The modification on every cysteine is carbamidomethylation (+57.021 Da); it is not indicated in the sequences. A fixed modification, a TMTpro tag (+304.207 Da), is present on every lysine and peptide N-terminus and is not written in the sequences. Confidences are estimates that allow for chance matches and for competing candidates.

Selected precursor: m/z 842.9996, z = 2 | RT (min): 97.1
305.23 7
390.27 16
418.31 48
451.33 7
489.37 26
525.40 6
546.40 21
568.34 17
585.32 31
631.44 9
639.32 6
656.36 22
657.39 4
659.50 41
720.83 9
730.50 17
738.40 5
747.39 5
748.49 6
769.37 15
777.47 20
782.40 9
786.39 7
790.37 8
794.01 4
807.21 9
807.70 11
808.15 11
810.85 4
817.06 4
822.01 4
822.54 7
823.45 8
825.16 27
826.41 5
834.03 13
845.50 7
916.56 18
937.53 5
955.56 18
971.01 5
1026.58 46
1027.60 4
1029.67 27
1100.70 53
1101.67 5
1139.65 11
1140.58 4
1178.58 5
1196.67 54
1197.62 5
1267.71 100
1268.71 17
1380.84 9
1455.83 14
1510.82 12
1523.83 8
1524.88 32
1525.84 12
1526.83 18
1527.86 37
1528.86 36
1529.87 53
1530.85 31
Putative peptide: LAGIADALAPALER (near certain, 99%)
Modifications: only the fixed ones; Elemental formula: C69[13C]7H130N18[15N]2O22; Share of listed intensity explained: 60%; Cleavages seen: 10 of 13; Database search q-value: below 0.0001; From protein: Transcriptional regulator, TetR family (KY5_7261c, A0A291QKP6); Residues whose order the peaks leave open: P10-E13
Annotation: 390.27 [a1], 418.31 [b1], 489.37 [b2], 546.40 [b3], 568.34 [y5-NH3], 585.32 [y5], 631.44 [a4], 639.32 [y6-NH3], 656.36 [y6], 657.39 [y6 13C], 659.50 [b4], 730.50 [b5], 769.37 [y7], 822.54 [y8-H2O], 823.45 [y8-NH3], 834.03 [precursor-H2O++], 845.50 [b6], 916.56 [b7], 937.53 [y9-H2O], 955.56 [y9], 1026.58 [y10], 1027.60 [y10 13C], 1029.67 [b8], 1100.70 [b9], 1101.67 [b9 13C], 1139.65 [y11], 1140.58 [y11 13C], 1178.58 [y12-H2O], 1196.67 [y12], 1267.71 [y13], 1510.82 [b13]

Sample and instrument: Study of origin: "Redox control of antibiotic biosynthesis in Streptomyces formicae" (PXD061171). Organism of origin: Streptomyces formicae. Experimental condition: material: whole-cell biomass; medium: SFM agar; time: 5 days growth. The proteins underwent trypsin digestion. Which instrument and fragmentation? Orbitrap Eclipse and CID. MS2 resolution: low (0.5 m/z tolerance).